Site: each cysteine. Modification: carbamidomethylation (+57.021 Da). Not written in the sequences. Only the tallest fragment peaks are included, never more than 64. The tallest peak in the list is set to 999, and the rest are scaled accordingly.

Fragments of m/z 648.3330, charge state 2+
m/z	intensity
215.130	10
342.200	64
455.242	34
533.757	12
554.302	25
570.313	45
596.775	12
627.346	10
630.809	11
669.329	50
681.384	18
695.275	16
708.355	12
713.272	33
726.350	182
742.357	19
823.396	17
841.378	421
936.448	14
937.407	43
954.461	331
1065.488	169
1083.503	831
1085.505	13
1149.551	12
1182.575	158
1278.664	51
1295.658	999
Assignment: LVELDGDVNGHK (confidence 0.99)
Formula: C55H90N16O20
Theoretical neutral mass: 1294.6517 Da
Source protein: Green fluorescent protein (GFP, P42212)
Position in protein: 15-26
Observed mass: 1294.651 Da
Stretches of unproven order: V8-H11
Identified fragments:
342.200 → b(3)
554.302 → y(5)
570.313 → b(5)
669.329 → y(6)
726.350 → y(7)
742.357 → b(7)
841.378 → y(8)
936.448 → y(9)-H2O
954.461 → y(9)
1065.488 → y(10)-H2O
1083.503 → y(10)
1149.551 → b(11)
1182.575 → y(11)
1295.658 → prec

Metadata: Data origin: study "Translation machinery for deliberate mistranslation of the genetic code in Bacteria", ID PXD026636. The sample material stems from Escherichia coli. Proteins were subjected to digestion with trypsin. Instrument used: timsTOF Pro.